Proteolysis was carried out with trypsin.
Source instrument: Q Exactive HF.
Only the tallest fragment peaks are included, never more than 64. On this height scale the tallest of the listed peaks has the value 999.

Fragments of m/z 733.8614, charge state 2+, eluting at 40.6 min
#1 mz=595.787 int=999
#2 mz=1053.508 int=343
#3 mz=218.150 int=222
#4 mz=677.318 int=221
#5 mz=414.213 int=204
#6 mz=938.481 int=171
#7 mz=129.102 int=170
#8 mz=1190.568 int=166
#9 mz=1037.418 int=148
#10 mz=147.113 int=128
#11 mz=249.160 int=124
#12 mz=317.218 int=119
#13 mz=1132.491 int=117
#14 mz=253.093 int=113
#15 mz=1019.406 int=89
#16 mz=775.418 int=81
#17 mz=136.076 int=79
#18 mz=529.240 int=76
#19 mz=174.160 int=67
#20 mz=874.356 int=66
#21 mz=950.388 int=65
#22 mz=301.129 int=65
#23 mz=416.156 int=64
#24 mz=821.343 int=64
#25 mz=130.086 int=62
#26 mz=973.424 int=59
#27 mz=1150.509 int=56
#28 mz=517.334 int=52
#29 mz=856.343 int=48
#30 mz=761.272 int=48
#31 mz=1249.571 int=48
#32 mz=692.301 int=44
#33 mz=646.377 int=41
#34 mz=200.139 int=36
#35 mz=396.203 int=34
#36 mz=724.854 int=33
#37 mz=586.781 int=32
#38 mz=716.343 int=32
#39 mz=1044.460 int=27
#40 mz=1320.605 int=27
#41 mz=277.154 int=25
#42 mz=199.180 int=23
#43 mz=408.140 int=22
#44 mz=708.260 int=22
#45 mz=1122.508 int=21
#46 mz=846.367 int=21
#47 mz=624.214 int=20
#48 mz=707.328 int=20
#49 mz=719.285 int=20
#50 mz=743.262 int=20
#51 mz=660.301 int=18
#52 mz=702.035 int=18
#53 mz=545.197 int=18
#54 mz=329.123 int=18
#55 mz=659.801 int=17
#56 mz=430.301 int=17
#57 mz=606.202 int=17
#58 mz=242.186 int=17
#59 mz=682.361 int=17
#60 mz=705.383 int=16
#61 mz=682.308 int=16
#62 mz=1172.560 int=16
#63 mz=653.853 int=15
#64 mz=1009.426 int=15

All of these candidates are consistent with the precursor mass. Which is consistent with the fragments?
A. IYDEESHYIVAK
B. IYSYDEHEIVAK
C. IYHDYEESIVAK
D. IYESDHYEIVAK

C - IYHDYEESIVAK.

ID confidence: secure, 99%
Assignments: y1 at 147.113, y2 at 218.150, y3 at 317.218, y4 at 430.301, y5 at 517.334, y6 at 646.377, y7 at 775.418, y8 at 938.481, y9 at 1053.508, y10 at 1190.568, y10++ at 595.787, y11++ at 677.318, b2 at 277.154, b3 at 414.213, b4 at 529.240, b5 at 692.301, b6 at 821.343, b7 at 950.388, b8 at 1037.418, b9 at 1150.509, b10 at 1249.571, b11 at 1320.605, y1-H2O at 129.102, y1-NH3 at 130.086, y2-H2O at 200.139, y10-H2O at 1172.560, y10-H2O++ at 586.781, b3-H2O at 396.203, b8-H2O at 1019.406, b9-H2O at 1132.491, a2 at 249.160, a8 at 1009.426, a9 at 1122.508, parent-H2O++ at 724.854, internal HD at 253.093, internal YH at 301.129, internal DYE at 408.140, internal YHD at 416.156, internal HDYE at 545.197, imm. Y at 136.076